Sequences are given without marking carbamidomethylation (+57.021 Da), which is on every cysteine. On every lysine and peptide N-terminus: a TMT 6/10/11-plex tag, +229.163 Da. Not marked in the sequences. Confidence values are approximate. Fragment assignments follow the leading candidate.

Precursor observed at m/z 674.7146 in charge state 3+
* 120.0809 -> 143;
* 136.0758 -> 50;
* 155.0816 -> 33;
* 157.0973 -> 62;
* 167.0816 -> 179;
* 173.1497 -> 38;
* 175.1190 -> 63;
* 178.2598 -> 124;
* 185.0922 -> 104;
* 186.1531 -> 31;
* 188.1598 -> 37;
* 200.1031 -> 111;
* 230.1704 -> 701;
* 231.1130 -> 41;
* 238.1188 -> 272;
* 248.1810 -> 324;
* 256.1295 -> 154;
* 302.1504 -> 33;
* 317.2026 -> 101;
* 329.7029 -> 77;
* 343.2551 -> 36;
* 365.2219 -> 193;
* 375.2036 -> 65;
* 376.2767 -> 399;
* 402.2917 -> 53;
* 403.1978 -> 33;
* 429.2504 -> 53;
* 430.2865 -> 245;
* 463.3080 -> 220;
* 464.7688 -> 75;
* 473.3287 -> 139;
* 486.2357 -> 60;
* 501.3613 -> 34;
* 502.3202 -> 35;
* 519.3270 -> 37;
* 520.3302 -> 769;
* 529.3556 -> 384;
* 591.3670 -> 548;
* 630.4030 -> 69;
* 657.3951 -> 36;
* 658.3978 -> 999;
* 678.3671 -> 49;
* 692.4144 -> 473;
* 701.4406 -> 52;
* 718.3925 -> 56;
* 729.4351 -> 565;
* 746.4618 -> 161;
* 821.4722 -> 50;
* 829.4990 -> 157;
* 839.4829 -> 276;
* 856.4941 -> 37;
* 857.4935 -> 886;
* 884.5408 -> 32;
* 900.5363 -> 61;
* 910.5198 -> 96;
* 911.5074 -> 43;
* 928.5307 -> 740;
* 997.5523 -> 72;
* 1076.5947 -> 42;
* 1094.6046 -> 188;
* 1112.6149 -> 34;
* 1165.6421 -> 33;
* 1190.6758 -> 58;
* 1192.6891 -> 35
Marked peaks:
y(1) +K: 376.2767
y(2) +S: 463.3080
y(3) +G: 520.3302
y(4) +A: 591.3670
y(5) +T: 692.4144
y(6) +F: 839.4829
y(7) +A: 910.5198
y(8) +S: 997.5523
y(9) +P: 1094.6046
y(10) +A: 1165.6421
b(1) +S: 317.2026
b(2) +I: 430.2865
b(3) +V: 529.3556
b(4) +E: 658.3978
b(5) +A: 729.4351
b(6) +Q: 857.4935
b(7) +A: 928.5307
b(9) +PS: 1112.6149
y(3)-18: 502.3202
y(6)-18: 821.4722
y(9)-18: 1076.5947
b(7)-17: 911.5074
a(2): 402.2917
a(3): 501.3613
a(4): 630.4030
a(5): 701.4406
a(6): 829.4990
a(7): 900.5363
int(PS-28): 157.0973
int(PS-18): 167.0816
int(PS): 185.0922
int(AQ): 200.1031
int(APS-18): 238.1188
int(APS): 256.1295
int(PSAF): 403.1978
immonium F: 120.0809
whole tag: 230.1704
Proposed peptide: SIVEAQAPSAFTAGSK
ID confidence: 99%
Modified residues: only the fixed ones
Molecular formula: C84[13C]8H150N20[15N]2O28
Calculated mass: 2021.1199 Da
Matched intensity: 83%
Bond coverage: 15 of 15
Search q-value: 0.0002
Measured neutral mass: 2021.122 Da
Order taken from the database: none

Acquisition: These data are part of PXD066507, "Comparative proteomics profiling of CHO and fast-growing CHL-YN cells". The sample was taken from Cricetulus griseus. Experimental condition: tmt channels: CHO-K1-IgG cells, CHL-YN-IgG cells, lung tissue (triplicates); fraction: 12. Protein digestion was performed with trypsin. Acquired on Orbitrap Fusion Lumos with HCD.